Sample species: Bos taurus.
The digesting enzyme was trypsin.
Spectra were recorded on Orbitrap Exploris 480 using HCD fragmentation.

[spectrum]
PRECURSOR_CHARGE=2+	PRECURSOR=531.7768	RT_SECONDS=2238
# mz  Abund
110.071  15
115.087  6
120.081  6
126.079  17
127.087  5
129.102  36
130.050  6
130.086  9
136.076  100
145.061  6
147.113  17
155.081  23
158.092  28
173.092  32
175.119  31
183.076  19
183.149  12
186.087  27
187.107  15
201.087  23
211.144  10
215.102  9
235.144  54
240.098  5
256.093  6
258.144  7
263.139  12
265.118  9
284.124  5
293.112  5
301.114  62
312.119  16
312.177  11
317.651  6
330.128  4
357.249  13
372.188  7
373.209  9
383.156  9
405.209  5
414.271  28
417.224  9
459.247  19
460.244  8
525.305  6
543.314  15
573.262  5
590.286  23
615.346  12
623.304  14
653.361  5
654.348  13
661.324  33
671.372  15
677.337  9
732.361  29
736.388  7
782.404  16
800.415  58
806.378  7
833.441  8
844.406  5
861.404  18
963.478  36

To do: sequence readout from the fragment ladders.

Since the precursor at m/z 531.7768 has charge 2+, its neutral mass is 1061.539 Da.

Here is the y series, read from the C-terminus and starting from water plus a proton (19.018):
y1 147.113: +128.095 = K
y3 357.249: +210.136 = a mass that would fit L/I + P
y4 414.271: +57.022 = G
y5 543.314: +129.043 = E
y6 671.372: +128.058 = Q
y7 800.415: +129.043 = E
y8 963.478: +163.063 = Y
From the last y ion up to MH+: 99.07 = V

What the steps support is VYEQEG[gap 210.136]K; they leave the rest open.

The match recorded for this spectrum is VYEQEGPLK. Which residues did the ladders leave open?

- PL: calculated 210.137, observed 210.136
The peptide's calculated mass is 1061.539 Da.

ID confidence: high
Peak assignments: 129.102 y(1)-H2O | 130.086 y(1)-NH3 | 136.076 Y immonium | 147.113 y(1) | 235.144 a(2) | 263.139 b(2) | 284.124 internal-EGP | 357.249 y(3) | 414.271 y(4) | 525.305 y(5)-H2O | 543.314 y(5) | 653.361 y(6)-H2O | 654.348 y(6)-NH3 | 671.372 y(6) | 782.404 y(7)-H2O | 800.415 y(7) | 963.478 y(8)